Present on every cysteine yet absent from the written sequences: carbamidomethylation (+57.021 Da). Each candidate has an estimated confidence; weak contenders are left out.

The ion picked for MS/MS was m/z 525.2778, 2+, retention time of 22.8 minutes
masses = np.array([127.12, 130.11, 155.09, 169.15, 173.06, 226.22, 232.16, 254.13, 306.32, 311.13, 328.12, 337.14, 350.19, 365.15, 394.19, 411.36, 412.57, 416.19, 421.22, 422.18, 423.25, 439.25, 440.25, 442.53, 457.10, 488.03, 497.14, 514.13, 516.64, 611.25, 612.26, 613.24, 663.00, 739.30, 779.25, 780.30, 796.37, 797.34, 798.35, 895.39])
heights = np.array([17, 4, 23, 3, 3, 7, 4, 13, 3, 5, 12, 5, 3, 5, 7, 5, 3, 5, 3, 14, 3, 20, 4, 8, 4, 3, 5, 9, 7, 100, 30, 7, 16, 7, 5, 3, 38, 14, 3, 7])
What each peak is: 611.25 = y6+, 796.37 = y8+, 612.26 = y6+ M+1, 155.09 = b2+, 439.25 = b5+ or y4-H2O+, 127.12 = a2+, 422.18 = b5-NH3+, 797.34 = y8+ M+1, 254.13 = b3+, 514.13 = y5+, 895.39 = y9+, 226.22 = a3+, 739.30 = y7+, 311.13 = b4+, 779.25 = y8-NH3+, 232.16 = y2+, 457.10 = y4+, 421.22 = b5-H2O+, 423.25 = b5-NH3+ M+1, 306.32 = y6++
Peptide call: GPVGQPGPQGR, almost certain, 99%
Modifications: none
Chemical formula: C44H72N16O14
Calculated monoisotopic mass: 1048.5414 Da
Precursor error: -0.3 ppm
Cleavages seen: 7 of 10
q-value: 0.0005
Source protein: Collagen type IX alpha 2 chain (COL9A2, A0A4X1VU67)
Position in protein: 522-532
Measured neutral mass: 1048.541 Da

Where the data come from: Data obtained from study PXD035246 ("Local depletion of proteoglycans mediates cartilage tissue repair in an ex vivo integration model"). Sample species: Sus scrofa domesticus. Explants homogenized in Tris with inhibitors, reduced with DTT, alkylated with iodoacetamide, GuHCl resuspension, trypsin digestion, C18 SPE; nanoLC on 50 cm EASY-Spray C18, 60 min gradient, Orbitrap Fusion Lumos DDA with CID ion-trap MS2. Sample conditions: material: articular cartilage explant; medium: SILAC DMEM with 10% dialyzed FBS, heavy arginine and lysine. Digestion protease: trypsin. Precursors were fragmented using HCD; instrument: Orbitrap Fusion Lumos. The fragment scans are low resolution (about ±0.5 m/z).